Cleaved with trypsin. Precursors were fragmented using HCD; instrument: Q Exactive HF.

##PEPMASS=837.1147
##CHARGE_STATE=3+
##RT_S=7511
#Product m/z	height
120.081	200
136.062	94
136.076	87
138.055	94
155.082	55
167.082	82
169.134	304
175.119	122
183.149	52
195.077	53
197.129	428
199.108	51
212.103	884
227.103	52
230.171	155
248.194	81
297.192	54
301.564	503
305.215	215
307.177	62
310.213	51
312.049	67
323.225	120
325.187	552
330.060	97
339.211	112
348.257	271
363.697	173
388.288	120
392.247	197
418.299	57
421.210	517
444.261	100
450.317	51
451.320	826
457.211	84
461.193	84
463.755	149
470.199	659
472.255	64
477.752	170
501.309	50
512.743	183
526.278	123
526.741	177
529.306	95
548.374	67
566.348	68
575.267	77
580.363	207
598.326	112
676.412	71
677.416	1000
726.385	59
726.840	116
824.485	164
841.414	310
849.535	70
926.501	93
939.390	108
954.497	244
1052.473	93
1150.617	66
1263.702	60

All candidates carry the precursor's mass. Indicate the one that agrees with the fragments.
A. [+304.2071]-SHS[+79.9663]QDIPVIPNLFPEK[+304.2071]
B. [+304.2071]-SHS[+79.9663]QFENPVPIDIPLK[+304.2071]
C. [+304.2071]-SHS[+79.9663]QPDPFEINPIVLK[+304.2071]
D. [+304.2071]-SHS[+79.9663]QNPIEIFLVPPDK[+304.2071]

A
The counts of b and y ions that match are 12 for A, 3 for B, 3 for C and 4 for D.

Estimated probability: 99%
Fragment ions: 677.416 y3, 212.103 int(PN), 451.320 y1, 470.199 b5++, 325.187 int(IPN), 421.210 b5-H3PO4++, 197.129 int(PV), 841.414 b5-H3PO4, 169.134 int(PV-CO), 954.497 b6-H3PO4, 305.215 cleaved tag, 580.363 y2, 120.081 immonium F, 392.247 b1, 526.741 b6++, 363.697 b4-H3PO4++, 477.752 b6-H3PO4++, 824.485 y4, 526.278 b7-H3PO4++, 598.326 b3-H3PO4, 339.211 y3++, 939.390 b5, 529.306 b2, 1052.473 b6, 461.193 b5-H2O++, 575.267 b7++, 1150.617 b8-H3PO4, 472.255 int(PNLF), 1263.702 b9-H3PO4, 726.385 b4-H3PO4, 227.103 int(PE), 310.213 int(IPV), 199.108 int(PE-CO), 501.309 a2